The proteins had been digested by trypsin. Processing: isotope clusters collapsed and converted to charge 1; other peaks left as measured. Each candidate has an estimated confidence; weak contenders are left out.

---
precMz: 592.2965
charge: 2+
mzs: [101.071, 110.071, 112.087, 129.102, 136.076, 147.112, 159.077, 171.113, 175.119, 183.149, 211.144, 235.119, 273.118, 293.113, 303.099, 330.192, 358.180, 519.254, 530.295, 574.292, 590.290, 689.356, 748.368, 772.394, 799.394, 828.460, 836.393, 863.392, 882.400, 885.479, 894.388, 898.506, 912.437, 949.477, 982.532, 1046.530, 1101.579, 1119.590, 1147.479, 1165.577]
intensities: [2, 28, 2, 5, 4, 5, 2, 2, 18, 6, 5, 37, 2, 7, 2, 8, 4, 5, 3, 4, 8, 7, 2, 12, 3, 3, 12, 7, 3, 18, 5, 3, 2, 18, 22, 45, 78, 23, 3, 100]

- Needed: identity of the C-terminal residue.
  Residue: arginine (R).

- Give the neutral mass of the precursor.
  From (m/z − 1.00728) × 2 we get 1182.578 Da.

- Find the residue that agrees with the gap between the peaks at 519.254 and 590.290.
  The gap amounts to 71.036; the matching residue is alanine (A) at residue mass 71.037.

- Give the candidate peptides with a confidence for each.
  HPLM(+15.99)VAGTADR
Estimated confidence: very strong, 99%

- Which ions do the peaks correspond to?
  imm H (110.071) | imm R-NH3 (112.087) | y1 (175.119) | b2 (235.119) | y2-NH3 (273.118) | b3-H2O (330.192) | int(PLM(+15.99)) (358.180) | y5 (519.254) | y6 (590.290) | y7 (689.356) | y8-CH4SO (772.394) | y8 (836.393) | y9-CH4SO (885.479) | y9 (949.477) | y10-CH4SO (982.532) | y10 (1046.530)

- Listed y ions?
  y1, y5, y6, y7, y8, y9 and y10.